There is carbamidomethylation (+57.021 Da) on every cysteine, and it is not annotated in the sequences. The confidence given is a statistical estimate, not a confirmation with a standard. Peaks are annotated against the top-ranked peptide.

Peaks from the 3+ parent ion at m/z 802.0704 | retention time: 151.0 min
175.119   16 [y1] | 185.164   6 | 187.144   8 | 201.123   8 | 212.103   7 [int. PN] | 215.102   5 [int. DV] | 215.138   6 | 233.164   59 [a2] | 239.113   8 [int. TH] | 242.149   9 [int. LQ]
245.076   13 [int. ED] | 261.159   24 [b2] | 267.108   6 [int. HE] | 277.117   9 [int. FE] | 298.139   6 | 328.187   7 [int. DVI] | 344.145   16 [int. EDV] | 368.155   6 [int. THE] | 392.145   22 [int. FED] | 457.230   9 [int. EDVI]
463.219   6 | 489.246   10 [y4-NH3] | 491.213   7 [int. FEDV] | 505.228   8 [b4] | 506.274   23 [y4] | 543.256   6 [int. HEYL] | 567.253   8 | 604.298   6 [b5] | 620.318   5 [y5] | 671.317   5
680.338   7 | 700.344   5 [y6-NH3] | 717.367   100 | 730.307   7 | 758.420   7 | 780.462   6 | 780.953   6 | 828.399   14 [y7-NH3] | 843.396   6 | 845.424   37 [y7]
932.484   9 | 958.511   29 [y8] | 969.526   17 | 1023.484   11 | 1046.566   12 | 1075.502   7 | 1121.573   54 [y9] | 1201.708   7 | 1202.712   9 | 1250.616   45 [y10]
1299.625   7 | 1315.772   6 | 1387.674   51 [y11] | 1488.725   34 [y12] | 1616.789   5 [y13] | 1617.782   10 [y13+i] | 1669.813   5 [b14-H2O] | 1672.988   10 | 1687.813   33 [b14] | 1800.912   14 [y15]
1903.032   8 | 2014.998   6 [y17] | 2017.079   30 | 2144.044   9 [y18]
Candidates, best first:
1. LFEDVIAQTHEYLQPNPAYR [very high]
Modifications: none; Theoretical neutral mass: 2403.1859 Da; Intensity explained: 66%; Bond coverage: 15 of 19; Observed mass: 2403.189 Da

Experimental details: Taxon: Schistosoma mansoni. Experimental condition: material: male posterior third (back end); time: adult, 45 days after mouse infection; sex: male. The proteins were cleaved with trypsin.